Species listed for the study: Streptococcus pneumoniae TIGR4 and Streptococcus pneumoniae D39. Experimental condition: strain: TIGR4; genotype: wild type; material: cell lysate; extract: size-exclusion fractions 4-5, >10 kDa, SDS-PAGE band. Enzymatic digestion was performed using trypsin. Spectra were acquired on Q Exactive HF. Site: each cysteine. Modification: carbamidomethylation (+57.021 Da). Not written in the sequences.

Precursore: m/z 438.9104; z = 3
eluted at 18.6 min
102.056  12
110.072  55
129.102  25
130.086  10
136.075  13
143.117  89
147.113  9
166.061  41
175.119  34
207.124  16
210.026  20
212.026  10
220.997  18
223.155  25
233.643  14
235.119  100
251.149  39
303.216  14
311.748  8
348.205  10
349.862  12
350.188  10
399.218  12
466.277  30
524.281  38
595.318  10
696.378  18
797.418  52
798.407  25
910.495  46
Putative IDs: {"AVPHLTTEYKR": "99%"}
Monoisotopic mass: 1313.7092 Da
Precursor error: +0.1 ppm
Intensity explained: 77%
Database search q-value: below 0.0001
Protein's organism: Streptococcus pneumoniae
Observed mass: 1313.709 Da
Peak labels: 102.056 [E immonium], 110.072 [H immonium], 136.075 [Y immonium], 143.117 [a2], 175.119 [y1], 207.124 [internal PH-CO], 223.155 [internal HL-CO], 233.643 [y3^2], 235.119 [internal PH], 251.149 [internal HL], 303.216 [y2], 348.205 [internal PHL], 399.218 [y6^2], 466.277 [y3], 524.281 [y8^2], 595.318 [y4], 696.378 [y5], 797.418 [y6], 910.495 [y7]